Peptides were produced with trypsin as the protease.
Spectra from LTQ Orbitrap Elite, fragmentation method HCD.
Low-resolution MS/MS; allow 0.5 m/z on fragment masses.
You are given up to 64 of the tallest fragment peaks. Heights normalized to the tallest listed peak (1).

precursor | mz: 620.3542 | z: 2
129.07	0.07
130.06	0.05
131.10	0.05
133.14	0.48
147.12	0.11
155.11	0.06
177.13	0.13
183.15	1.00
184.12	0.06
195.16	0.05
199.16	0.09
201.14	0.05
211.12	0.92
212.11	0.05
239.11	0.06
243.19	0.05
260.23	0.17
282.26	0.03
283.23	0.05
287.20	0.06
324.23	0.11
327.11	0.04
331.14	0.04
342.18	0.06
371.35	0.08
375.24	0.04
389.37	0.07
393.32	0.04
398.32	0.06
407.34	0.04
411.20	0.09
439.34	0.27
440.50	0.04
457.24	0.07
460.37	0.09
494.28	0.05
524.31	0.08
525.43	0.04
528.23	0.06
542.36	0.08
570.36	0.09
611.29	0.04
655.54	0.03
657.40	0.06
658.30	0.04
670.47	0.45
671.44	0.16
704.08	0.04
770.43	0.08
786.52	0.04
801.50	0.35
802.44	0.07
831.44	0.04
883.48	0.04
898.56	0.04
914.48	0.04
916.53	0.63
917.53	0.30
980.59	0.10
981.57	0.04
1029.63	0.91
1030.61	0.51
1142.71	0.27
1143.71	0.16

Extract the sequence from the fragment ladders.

From precursor m/z 620.3542 and charge 2+, the neutral mass comes to 1238.694 Da.

For the y series, read from the C-terminus and start from water plus a proton (19.018):
y1 147.12: +128.10 = K/Q
y2 260.23: +113.11 = L/I
y3 389.37: +129.14 = E
y4 460.37: +71.00 = A
y6 670.47: +210.10 = a gap that fits L/I + P (order open)
y7 801.50: +131.03 = M
y8 916.53: +115.03 = D
y9 1029.63: +113.10 = L/I
y10 1142.71: +113.08 = L/I
Going from the last y ion to the whole peptide (MH+): 96.99 = P

The b ladder begins at 1.007 (a proton) and is read from the N-terminus:
b2 211.12: +210.11 = a gap that fits L/I + P (order open)
b3 324.23: +113.11 = L/I
b4 439.34: +115.11 = D
b5 570.36: +131.02 = M
b 980.59: +410.23 = a gap (residues unknown)
From the last b ion to the whole peptide (MH+, less water): 241.10 = a gap that fits K/Q + L/I (order open)

These steps get as far as PLLDM{210.10}AEL(K/Q), leaving the gaps open. L is written for L/I.

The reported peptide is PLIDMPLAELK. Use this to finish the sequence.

Gap 210.10 -> PL (210.137)
The whole peptide comes to 1238.694 Da, against 1238.694 measured.

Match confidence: 99%
Annotated peaks:
| m/z | ion |
|---|---|
| 129.07 | y1-H2O |
| 147.12 | y1 |
| 183.15 | a2 |
| 211.12 | b2 |
| 243.19 | y2-NH3 |
| 260.23 | y2 |
| 287.20 | y5²⁺ |
| 324.23 | b3 |
| 371.35 | y3-H2O |
| 389.37 | y3 |
| 411.20 | a4 |
| 439.34 | b4 |
| 440.50 | b4 13C |
| 460.37 | y4 |
| 542.36 | a5 |
| 570.36 | b5 |
| 670.47 | y6 |
| 671.44 | y6 13C |
| 801.50 | y7 |
| 802.44 | y7 13C |
| 898.56 | y8-H2O |
| 916.53 | y8 |
| 917.53 | y8 13C |
| 980.59 | b9 |
| 981.57 | b9 13C |
| 1029.63 | y9 |
| 1030.61 | y9 13C |
| 1142.71 | y10 |
| 1143.71 | y10 13C |